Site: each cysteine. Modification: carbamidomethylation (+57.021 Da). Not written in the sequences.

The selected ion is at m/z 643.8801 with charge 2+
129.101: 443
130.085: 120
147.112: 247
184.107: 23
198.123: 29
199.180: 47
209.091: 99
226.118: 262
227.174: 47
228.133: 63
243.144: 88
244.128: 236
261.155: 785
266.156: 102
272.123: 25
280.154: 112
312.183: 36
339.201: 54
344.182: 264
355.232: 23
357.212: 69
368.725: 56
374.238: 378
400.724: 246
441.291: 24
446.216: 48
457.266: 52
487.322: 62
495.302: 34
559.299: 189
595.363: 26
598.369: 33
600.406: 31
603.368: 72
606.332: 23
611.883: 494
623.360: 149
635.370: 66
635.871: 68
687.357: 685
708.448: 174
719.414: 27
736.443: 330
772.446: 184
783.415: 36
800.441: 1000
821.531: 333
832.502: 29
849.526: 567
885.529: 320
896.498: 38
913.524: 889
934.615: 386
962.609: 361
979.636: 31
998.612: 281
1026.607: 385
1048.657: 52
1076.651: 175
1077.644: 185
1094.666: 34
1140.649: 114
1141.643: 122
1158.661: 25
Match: RAM(ox)AIQLIINK
Conf.: firm
Alternatives: n/a
Elemental formula: C56H103N17O15S; Calculated mass: 1285.7540 Da; Mass error: -6.5 ppm; Share of listed intensity explained: 82%; Bond coverage: 7 of 10; Protein's organism: Flavobacterium johnsoniae; Neutral mass: 1285.746 Da; Order taken from the database: R1-A4
Annotated peaks: 129.101 (y(1)-H2O) | 130.085 (y(1)-NH3) | 147.112 (y(1)) | 199.180 (internal LI-CO) | 227.174 (internal LI) | 228.133 (internal IN) | 243.144 (y(2)-H2O) | 244.128 (y(2)-NH3) | 261.155 (y(2)) | 280.154 (b(5)^2+) | 344.182 (b(6)^2+) | 355.232 (internal IQL) | 357.212 (y(3)-NH3) | 374.238 (y(3)) | 400.724 (b(7)^2+) | 446.216 (b(4)) | 457.266 (b(8)^2+) | 487.322 (y(4)) | 495.302 (b(5)-CH4SO) | 559.299 (b(5)) | 600.406 (y(5)) | 611.883 (prec-CH4SO^2+) | 623.360 (b(6)-CH4SO) | 635.370 (prec-NH3^2+) | 635.871 (prec-NH3^2+ M+1) | 687.357 (b(6)) | 736.443 (b(7)-CH4SO) | 772.446 (a(7)) | 783.415 (b(7)-NH3) | 800.441 (b(7)) | 849.526 (b(8)-CH4SO) | 885.529 (a(8)) | 896.498 (b(8)-NH3) | 913.524 (b(8)) | 962.609 (b(9)-CH4SO) | 998.612 (a(9)) | 1026.607 (b(9)) | 1076.651 (b(10)-CH4SO) | 1140.649 (b(10)) | 1141.643 (b(10) M+1)

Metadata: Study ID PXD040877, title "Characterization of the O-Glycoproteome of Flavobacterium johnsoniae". The sample is from Flavobacterium johnsoniae UW101. Experimental condition: strain: UW101; material: soluble fraction; extract: SDS-PAGE gel bands, trypsin digest. Proteolysis: trypsin. Which instrument? Orbitrap Fusion Lumos.